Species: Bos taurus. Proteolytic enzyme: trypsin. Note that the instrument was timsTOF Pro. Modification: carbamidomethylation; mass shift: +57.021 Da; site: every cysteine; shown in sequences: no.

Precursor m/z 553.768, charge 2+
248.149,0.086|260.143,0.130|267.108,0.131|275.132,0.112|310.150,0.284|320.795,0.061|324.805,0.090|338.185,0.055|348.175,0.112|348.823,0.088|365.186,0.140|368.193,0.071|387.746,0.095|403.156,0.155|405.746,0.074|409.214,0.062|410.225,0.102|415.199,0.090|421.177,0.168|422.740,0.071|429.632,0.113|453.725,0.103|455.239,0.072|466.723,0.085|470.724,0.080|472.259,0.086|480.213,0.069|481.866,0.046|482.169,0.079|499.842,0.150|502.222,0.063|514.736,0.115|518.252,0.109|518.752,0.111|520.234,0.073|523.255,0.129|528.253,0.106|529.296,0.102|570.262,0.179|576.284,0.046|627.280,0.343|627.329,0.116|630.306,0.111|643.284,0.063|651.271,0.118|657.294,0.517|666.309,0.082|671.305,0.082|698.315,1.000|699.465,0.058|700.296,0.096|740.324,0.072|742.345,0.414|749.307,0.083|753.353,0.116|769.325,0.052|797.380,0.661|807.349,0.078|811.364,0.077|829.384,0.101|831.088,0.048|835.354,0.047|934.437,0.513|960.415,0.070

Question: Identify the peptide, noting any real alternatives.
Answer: {"ATHVAFDSMK": "firm"}

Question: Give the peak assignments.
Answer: y2-H2O (260.14), b3 (310.15), y3 (365.19), b4 (409.21), b8²⁺ (415.20), HVAF internal (455.24), y4 (480.21), y9²⁺ (518.25), y9²⁺ 13C (518.75), y5 (627.28), b6 (627.33), y6 (698.32), b7 (742.35), y7 (797.38), b8-H2O (811.36), b8 (829.38), y8 (934.44), b9 (960.42)

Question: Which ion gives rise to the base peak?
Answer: It is y6 at m/z 698.315: the last 6 residues (AFDSMK), charge 1+.

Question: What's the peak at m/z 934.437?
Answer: That peak, m/z 934.437, is y8: the last 8 residues (HVAFDSMK), charge 1+.

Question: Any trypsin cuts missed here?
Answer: Zero missed sites.